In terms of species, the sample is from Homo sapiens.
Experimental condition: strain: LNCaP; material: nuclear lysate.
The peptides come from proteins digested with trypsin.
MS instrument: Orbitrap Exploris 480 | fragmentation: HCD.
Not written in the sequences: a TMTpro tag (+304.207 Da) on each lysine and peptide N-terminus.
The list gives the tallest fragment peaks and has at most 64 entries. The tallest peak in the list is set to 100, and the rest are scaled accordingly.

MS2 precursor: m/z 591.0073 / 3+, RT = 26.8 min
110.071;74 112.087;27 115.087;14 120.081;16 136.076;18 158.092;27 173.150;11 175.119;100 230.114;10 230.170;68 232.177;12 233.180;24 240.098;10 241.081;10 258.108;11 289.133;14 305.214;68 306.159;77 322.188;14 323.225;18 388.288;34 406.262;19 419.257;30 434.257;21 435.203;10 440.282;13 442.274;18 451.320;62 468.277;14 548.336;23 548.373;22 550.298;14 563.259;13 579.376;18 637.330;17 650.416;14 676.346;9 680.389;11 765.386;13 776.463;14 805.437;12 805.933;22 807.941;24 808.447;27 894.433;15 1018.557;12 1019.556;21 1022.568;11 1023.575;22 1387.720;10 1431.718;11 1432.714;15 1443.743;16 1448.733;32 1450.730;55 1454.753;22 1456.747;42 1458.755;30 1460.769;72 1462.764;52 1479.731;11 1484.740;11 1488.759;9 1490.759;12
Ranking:
* ETQKLQEMR, probability 99%
Modified residues: only the fixed ones
Chemical formula: C63[13C]14H133N17[15N]4O23S
Calculated mass: 1769.9955 Da
Share of listed intensity explained: 26%
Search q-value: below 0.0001
Measured neutral mass: 1770.000 Da
Residues whose order the peaks leave open: T2-K4
Identified fragments:
175.119	y1
306.159	y2
305.214	cleaved tag
158.092	y1-NH3
112.087	imm. R-NH3
548.336	b4++
434.257	b1
406.262	a1
289.133	y2-NH3
563.259	y4
435.203	y3
676.346	y5